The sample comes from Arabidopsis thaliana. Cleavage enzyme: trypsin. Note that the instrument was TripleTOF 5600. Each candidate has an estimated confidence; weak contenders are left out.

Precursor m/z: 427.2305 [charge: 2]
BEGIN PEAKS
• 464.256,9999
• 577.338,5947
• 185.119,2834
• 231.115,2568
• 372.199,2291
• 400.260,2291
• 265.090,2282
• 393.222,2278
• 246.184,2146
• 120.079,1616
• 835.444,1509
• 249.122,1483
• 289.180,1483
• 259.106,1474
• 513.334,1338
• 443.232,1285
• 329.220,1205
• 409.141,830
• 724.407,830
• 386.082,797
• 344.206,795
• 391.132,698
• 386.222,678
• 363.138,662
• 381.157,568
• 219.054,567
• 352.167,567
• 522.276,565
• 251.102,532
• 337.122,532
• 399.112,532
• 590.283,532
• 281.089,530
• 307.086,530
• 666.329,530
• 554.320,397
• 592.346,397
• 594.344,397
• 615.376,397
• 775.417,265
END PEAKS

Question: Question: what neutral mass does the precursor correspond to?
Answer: Mass (neutral) 852.446 Da, computed as (m/z − 1.00728) × 2.

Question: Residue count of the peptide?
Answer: Number of residues: 7.

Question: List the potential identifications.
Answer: EFLAM[Oxidation]VK
Chance of being right: 0.99

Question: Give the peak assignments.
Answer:
120.08	Imm-F
246.18	y2
249.12	a2
259.11	b2-H2O
289.18	y5^2
329.22	y3-CH4SO
372.20	b3-H2O
393.22	y3
400.26	y4-CH4SO
443.23	b4-H2O
464.26	y4
577.34	y5
724.41	y6